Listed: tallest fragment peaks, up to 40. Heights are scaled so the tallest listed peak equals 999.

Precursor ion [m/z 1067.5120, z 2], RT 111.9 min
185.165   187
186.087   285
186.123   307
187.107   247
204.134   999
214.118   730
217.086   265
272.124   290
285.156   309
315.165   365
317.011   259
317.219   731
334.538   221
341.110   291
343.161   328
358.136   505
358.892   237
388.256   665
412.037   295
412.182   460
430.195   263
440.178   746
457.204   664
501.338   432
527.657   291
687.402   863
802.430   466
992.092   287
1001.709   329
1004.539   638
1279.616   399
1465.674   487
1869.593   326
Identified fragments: {"204.134": "y2", "687.402": "y7", "440.178": "b5-NH3", "317.219": "y3", "214.118": "b2", "388.256": "y4", "457.204": "b5", "358.136": "internal-NAGD", "1465.674": "y15", "802.430": "y8", "501.338": "y5", "1279.616": "y13", "343.161": "internal-AGDV", "285.156": "b3", "186.123": "a2", "272.124": "internal-GDV", "186.087": "internal-NA", "187.107": "y2-NH3"}
Plausible peptides: {"VNAGDVLADSSSTDN(deam)GELALGK": "99%"}
Calculated monoisotopic mass: 2133.0073 Da
Share of listed intensity explained: 67%
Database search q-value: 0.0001
From protein: DNA-directed RNA polymerase subunit beta (rpoB, Q8KG15)
Protein's organism: Chlorobaculum tepidum
Observed mass: 2133.009 Da

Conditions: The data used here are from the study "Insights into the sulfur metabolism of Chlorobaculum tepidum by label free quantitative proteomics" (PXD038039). The sample material stems from Chlorobaculum tepidum TLS. Conditions of this sample: material: whole cell lysate; time: 40 hours post incubation. The digesting enzyme was trypsin. The technique used to fragment the peptides was HCD.